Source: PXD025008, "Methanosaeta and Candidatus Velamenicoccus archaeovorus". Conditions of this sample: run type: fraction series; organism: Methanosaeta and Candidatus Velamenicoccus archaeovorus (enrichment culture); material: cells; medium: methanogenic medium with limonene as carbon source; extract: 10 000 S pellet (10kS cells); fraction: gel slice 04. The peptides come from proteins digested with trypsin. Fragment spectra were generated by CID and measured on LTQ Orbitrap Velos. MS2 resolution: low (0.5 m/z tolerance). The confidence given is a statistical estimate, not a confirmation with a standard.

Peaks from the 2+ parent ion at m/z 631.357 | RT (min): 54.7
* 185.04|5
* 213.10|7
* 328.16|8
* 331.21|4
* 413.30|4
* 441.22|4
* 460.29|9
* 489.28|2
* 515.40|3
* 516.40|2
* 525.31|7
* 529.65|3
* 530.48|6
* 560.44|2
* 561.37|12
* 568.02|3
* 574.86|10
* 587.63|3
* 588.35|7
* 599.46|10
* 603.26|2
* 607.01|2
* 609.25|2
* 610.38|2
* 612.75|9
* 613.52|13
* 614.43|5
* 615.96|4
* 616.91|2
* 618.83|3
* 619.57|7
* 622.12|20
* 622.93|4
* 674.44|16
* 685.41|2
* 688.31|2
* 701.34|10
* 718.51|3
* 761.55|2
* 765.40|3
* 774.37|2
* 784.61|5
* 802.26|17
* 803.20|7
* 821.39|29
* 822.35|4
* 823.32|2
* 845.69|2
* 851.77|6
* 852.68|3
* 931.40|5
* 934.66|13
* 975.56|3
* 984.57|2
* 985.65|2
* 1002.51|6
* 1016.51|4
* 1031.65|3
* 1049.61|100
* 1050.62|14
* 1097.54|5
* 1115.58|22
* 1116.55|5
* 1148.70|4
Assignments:
331.21 → y3
460.29 → y4
561.37 → y5
674.44 → y6
821.39 → y7
934.66 → y8
1049.61 → y9
525.31 → y9++
1148.70 → y10
574.86 → y10++
213.10 → b2
328.16 → b3
441.22 → b4
588.35 → b5
701.34 → b6
931.40 → b8
1002.51 → b9
1115.58 → b10
984.57 → b9-H2O
1097.54 → b10-H2O
413.30 → a4
622.12 → precursor-H2O++
822.35 → y7 13C
1050.62 → y9 13C
1116.55 → b10 13C
Candidates, best first:
* IVDLM[Oxidation]LTEALK, probability 99%
Modifications: oxidation on M5
Molecular formula: C56H100N12O18S
Calculated mass: 1260.6999 Da
Explained intensity: 66%
Cleavages seen: 10 of 10
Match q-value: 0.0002
Order taken from the database: none